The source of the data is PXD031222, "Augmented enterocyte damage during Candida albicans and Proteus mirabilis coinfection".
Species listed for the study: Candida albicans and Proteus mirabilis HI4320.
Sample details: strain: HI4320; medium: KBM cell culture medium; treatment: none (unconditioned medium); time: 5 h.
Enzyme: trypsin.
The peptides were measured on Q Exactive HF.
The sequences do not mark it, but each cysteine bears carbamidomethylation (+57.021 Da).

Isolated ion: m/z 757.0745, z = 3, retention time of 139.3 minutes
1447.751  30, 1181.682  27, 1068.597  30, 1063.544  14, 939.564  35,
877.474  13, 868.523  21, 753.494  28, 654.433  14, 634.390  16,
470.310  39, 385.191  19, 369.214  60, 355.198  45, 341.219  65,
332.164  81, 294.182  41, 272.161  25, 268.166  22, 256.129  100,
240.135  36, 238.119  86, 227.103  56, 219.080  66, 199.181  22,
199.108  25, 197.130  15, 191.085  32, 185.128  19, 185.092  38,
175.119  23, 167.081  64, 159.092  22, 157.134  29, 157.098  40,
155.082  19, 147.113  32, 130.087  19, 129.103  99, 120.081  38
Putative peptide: PSAIVPEKPGMVWQDQLVFK - 0.99
Molecular formula: C106H165N25O28S | Precursor error: +1.8 ppm | Intensity explained: 68% | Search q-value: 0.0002 | From protein: Chaperone protein PmfD (pmfD, P53520) | Organism: Proteus mirabilis | Order taken from the database: P1-S2, V5-K8, P9-V12, Q14-D15, Q16-L17
Fragment assignments:
y1: 147.11
y2: 294.18
y3^2: 197.13
y5: 634.39
y7: 877.47
y8: 1063.54
y12: 1447.75
b2: 185.09
b3: 256.13
b4: 369.21
y1-18: 129.10
y1-17: 130.09
b2-18: 167.08
b3-18: 238.12
a2: 157.10
a4: 341.22
internal PG: 155.08
internal AI-28: 157.13
internal AI: 185.13
internal PE-28: 199.11
internal PE: 227.10
internal SAI: 272.16
internal PEK: 355.20
internal PGMV: 385.19
F immonium: 120.08
W immonium: 159.09